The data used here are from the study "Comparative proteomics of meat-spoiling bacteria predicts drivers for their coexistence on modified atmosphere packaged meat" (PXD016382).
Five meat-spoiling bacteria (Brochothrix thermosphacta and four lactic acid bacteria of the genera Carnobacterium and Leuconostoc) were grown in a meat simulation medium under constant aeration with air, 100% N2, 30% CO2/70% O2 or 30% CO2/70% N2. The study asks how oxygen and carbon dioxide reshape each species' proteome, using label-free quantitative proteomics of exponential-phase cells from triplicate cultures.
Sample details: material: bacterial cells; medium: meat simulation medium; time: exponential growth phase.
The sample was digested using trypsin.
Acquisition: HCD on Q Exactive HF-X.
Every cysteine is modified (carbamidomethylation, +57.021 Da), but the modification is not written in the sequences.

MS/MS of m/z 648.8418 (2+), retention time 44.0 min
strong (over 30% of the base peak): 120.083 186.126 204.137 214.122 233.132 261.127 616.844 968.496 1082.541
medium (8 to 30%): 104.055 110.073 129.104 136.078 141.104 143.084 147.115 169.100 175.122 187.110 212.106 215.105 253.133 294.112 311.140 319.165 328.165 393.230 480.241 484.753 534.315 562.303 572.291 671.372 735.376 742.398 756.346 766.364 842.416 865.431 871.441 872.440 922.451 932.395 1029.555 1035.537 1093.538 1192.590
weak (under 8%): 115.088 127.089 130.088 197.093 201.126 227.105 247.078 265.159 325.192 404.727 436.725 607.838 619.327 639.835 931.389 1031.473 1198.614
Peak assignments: y(1) at 147.115, y(2) at 204.137, y(3) at 319.165, y(7) at 735.376, y(8) at 872.440, y(8)^2 at 436.725, y(9)^2 at 480.241, b(5) at 562.303, b(6) at 619.327, b(7) at 766.364, b(8) at 865.431, b(10) at 1093.538, y(1)-18 at 129.104, y(1)-17 at 130.088, y(2)-18 at 186.126, y(2)-17 at 187.110, y(8)-64^2 at 404.727, b(10)-64 at 1029.555, p-64^2 at 616.844, p-18^2 at 639.835, imm M at 104.055, imm H at 110.073
Matches:
  [-17.0265]-QILSHGM[+15.9949]VLDGK 0.99
Molecular formula: C56H93N15O18S
Calculated monoisotopic mass: 1295.6544 Da
Error: +11.3 ppm
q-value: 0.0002
Species: Brochothrix thermosphacta
Precursor neutral mass: 1295.669 Da